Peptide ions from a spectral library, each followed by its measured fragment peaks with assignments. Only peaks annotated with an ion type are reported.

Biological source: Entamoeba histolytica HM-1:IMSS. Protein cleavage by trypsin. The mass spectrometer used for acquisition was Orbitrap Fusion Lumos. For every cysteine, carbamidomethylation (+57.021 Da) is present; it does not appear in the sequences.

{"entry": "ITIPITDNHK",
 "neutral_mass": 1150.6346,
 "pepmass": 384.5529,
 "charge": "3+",
 "ions": [[129.1021,33,"y1-H2O"],[130.0861,17,"y1-NH3"],[147.1128,29,"y1"],[183.1491,69,"int(IP-CO)"],[187.1440,100,"a2"],[197.1285,17,"b2-H2O"],[211.1440,25,"int(IP)"],[215.1389,27,"b2"],[284.1711,9,"y2"],[310.2120,12,"b3-H2O"],[312.1913,8,"int(TIP)"],[367.1369,12,"int(DNH)"],[398.2144,13,"y3"],[403.7105,13,"y7-H2O²⁺"],[412.7170,65,"y7²⁺"],[468.1840,6,"int(TDNH)"],[513.2401,11,"y4"],[596.2785,11,"y5-H2O"],[597.2643,10,"y5-NH3"],[614.2891,70,"y5"],[678.3213,8,"int(PITDNH)"],[709.3651,14,"y6-H2O"],[727.3716,23,"y6"],[806.4158,6,"y7-H2O"],[807.4042,7,"y7-NH3"],[824.4250,46,"y7"]]}
Probability correct: 99%

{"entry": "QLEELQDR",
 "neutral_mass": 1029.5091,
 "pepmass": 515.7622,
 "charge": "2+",
 "ions": [[112.0869,3,"Imm-R-NH3"],[158.0923,4,"y1-NH3"],[175.1188,52,"y1"],[214.1549,33,"a2"],[224.1393,23,"b2-H2O"],[225.1231,20,"b2-NH3"],[241.0821,13,"int(EE-H2O)"],[242.1497,8,"b2"],[259.0923,16,"int(EE)"],[290.1456,19,"y2"],[353.1815,11,"b3-H2O"],[354.1654,15,"b3-NH3"],[371.1919,4,"b3"],[401.1779,11,"y3-NH3"],[418.2044,32,"y3"],[482.2224,5,"b4-H2O"],[483.2079,3,"b4-NH3"],[506.7565,88,"precursor-H2O²⁺"],[531.2885,46,"y4"],[642.3191,12,"y5-H2O"],[643.3102,4,"y5-NH3"],[660.3305,54,"y5"],[771.3615,21,"y6-H2O"],[772.3499,5,"y6-NH3"],[789.3723,100,"y6"],[902.4575,17,"y7"]]}
Probability correct: 99%

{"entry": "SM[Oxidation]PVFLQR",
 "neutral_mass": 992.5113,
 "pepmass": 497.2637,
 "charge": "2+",
 "ions": [[120.0806,10,"Imm-F"],[169.1334,13,"int(PV-CO)"],[171.0763,5,"b2-CH4SO"],[175.1189,9,"y1"],[197.1284,8,"int(PV)"],[235.0748,11,"b2"],[286.1512,2,"y2-NH3"],[303.1779,2,"y2"],[344.1966,4,"int(PVF)"],[380.2292,9,"y6²⁺"],[416.2613,3,"y3"],[457.2828,2,"int(PVFL)"],[465.2639,4,"precursor-CH4SO²⁺"],[546.3033,2,"y4-NH3"],[563.3297,20,"y4"],[662.3975,8,"y5"],[742.4244,5,"y6-NH3"],[759.4496,100,"y6"]]}
Probability correct: 99%

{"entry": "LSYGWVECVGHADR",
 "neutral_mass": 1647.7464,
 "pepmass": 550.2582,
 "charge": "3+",
 "ions": [[159.0916,96,"Imm-W"],[173.1283,51,"a2"],[175.1188,42,"y1"],[201.1234,42,"b2"],[216.1133,17,"int(GW-CO)"],[223.1077,34,"int(SY-CO)"],[229.1180,10,"int(VE)"],[244.1079,56,"int(GW)"],[251.1026,12,"int(SY)"],[308.1241,11,"int(SYG)"],[343.1761,9,"y3-H2O"],[361.1830,15,"y3"],[407.1710,16,"int(YGW)"],[463.2010,15,"y8-H2O²⁺"],[472.2069,14,"y8²⁺"],[498.2424,13,"y4"],[513.2252,18,"y9-NH3²⁺"],[521.7404,24,"y9²⁺"],[555.2632,67,"y5"],[643.2894,17,"y11²⁺"],[654.3337,32,"y6"],[814.3613,56,"y7"],[925.3920,12,"y8-H2O"],[943.4036,100,"y8"],[1025.4418,13,"y9-NH3"],[1042.4722,61,"y9"],[1285.5739,11,"y11"]]}
Probability correct: 99%